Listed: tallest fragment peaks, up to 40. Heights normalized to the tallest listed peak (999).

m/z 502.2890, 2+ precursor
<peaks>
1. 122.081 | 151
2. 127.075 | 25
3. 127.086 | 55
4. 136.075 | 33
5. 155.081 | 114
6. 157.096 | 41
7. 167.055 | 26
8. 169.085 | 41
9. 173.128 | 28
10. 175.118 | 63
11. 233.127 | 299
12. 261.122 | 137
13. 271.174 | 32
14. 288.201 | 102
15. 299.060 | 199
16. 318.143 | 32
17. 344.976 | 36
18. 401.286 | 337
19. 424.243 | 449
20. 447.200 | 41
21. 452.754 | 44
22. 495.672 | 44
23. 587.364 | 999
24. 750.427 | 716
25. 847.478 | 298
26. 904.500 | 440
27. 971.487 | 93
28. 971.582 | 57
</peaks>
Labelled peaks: 175.118 -> y1 | 288.201 -> y2 | 401.286 -> y3 | 587.364 -> y4 | 750.427 -> y5 | 847.478 -> y6 | 424.243 -> y6++ | 904.500 -> y7 | 452.754 -> y7++ | 157.096 -> b2 | 271.174 -> y2-NH3 | 127.086 -> internal GP-CO | 155.081 -> internal GP | 233.127 -> internal PY-CO | 261.122 -> internal PY | 318.143 -> internal GPY | 447.200 -> internal PYW | 136.075 -> immonium Y
Peptide call: VGPYWLLR (confidence 0.99)
Intensity explained: 86%; Cleavages seen: 7 of 7; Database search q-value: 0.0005; From protein: Radial spokehead-like protein (SS50377_16655, V6LH27); Position in protein: 157-164; Neutral mass: 1002.563 Da

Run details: The sample was obtained from Spironucleus salmonicida. The protease here was trypsin. Measured on Orbitrap Fusion Lumos.